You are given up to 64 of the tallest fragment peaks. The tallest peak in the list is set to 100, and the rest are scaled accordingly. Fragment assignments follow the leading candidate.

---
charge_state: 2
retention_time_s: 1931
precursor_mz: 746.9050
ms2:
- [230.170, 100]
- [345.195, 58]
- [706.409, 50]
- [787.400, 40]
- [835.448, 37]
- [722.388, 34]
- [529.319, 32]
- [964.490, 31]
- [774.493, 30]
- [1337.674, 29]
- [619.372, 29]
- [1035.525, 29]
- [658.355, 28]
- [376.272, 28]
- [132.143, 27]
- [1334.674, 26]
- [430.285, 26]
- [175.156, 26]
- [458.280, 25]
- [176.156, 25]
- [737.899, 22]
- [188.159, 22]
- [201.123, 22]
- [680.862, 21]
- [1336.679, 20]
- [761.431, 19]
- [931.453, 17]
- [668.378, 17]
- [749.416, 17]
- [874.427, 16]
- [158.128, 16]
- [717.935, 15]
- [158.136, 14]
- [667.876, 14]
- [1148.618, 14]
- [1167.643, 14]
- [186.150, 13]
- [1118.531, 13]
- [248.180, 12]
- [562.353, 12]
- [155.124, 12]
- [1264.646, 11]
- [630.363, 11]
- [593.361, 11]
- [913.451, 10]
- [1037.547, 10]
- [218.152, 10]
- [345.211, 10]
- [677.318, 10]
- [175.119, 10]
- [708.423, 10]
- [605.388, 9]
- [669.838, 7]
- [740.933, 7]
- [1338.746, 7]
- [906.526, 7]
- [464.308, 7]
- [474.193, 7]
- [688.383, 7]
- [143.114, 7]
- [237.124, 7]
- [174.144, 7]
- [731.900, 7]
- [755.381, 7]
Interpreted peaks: 376.272 is y1 +K[+229.1629]; 562.353 is y2 +W; 619.372 is y3 +G; 706.409 is y4 +S; 835.448 is y5 +E; 964.490 is y6 +E; 1035.525 is y7 +A; 1148.618 is y8 +L; 345.195 is b1 +[+229.1629]-D; 458.280 is b2 +L; 529.319 is b3 +A; 658.355 is b4 +E; 787.400 is b5 +E; 874.427 is b6 +S; 931.453 is b7 +G; 913.451 is b7-H2O; 430.285 is a2; 630.363 is a4; 737.899 is prec-H2O(2+); 230.170 is intact tag
Rank 1: [+229.1629]-DLAEESGWK[+229.1629] (prob. 99%)
Mods: a TMT 6/10/11-plex tag on the N-terminus and a TMT 6/10/11-plex tag on K9
Monoisotopic mass: 1491.7975 Da
Mass error: -1.4 ppm
Order not shown by the fragments: none

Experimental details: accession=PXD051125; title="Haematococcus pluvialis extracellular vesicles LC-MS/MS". Sample conditions: organism: Haematococcus pluvialis; material: extracellular vesicles from culture medium; treatment: high light (350 µmol/m2/s) and sodium acetate (45 mM) stress; extract: exosome protein extraction kit, tryptic peptides; method: TMT labelling, HPLC fractionation, LC-MS/MS. Enzyme used for proteolysis: trypsin.